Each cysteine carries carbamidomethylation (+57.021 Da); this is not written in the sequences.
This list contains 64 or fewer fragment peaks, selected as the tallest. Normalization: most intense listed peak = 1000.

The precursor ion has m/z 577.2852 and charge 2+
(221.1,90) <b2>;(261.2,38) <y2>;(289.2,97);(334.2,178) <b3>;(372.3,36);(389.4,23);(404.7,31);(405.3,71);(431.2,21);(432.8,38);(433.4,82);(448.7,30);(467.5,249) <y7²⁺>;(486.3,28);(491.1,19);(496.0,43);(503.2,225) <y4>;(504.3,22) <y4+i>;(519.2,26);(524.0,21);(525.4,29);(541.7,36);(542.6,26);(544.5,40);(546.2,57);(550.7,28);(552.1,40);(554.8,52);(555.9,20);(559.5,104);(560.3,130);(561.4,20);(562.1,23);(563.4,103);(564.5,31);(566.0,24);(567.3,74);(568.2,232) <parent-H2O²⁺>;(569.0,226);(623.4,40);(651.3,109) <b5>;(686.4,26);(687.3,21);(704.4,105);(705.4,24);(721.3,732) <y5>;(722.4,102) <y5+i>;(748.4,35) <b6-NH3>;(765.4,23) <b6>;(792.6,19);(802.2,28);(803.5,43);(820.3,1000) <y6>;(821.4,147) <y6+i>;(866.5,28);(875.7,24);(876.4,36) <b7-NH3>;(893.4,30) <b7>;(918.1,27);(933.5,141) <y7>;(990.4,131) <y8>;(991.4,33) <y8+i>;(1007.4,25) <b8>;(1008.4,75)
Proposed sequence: YGIVW[Dioxidation]NQNK
Estimated confidence: 90%
PTMs: dioxidation on W5; Chemical formula: C52H76N14O16; Monoisotopic mass: 1152.5564 Da; Precursor mass error: -0.5 ppm; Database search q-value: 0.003; Measured neutral mass: 1152.556 Da; Stretches of unproven order: none

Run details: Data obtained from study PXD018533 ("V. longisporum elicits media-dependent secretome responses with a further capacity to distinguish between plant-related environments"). The sample is from Verticillium longisporum. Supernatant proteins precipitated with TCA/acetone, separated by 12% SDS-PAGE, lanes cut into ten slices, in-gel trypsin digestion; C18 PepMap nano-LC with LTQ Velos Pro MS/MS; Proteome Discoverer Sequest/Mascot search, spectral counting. Sample conditions: strain: Vl43; material: culture supernatant (exoproteome); medium: simulated xylem medium; time: 4 days in test medium after 4 days pre-culture. Digest: trypsin. Instrument = LTQ Orbitrap Velos; fragmentation = CID. The fragment scans are low resolution (about ±0.5 m/z).